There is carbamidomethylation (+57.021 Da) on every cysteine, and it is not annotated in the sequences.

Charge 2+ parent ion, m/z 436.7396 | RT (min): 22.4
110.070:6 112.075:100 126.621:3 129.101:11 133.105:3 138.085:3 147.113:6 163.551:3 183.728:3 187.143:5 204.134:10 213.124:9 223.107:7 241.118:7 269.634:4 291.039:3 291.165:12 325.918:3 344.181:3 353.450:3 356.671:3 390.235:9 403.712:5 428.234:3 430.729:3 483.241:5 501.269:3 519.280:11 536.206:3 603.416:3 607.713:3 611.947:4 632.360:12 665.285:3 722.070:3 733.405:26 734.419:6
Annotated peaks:
mz,ion
147.113,y1
204.134,y2
291.165,y3
390.235,y4
519.280,y5
632.360,y6
733.405,y7
241.118,b2
483.241,b4
129.101,y1-H2O
501.269,y5-H2O
223.107,b2-H2O
112.075,a1
213.124,a2
344.181,TIE internal
Assignment: (+42.01)-PTIEVSGK
Estimated confidence: firm
Runners-up: none
Mods: acetylation on the N-terminus
Molecular formula: C38H65N9O14
Calculated monoisotopic mass: 871.4651 Da
Mass error: -0.5 ppm
Intensity explained: 75%
Bond coverage: 7 of 7
From protein: Glutathione reductase, mitochondrial (GSR, P00390)
Protein positions: 182-189
Taxon: Homo sapiens
Measured neutral mass: 871.465 Da
Stretches of unproven order: none

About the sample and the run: The sample was obtained from Homo sapiens. Enzymatic digestion was performed using trypsin. Fragmentation | HCD.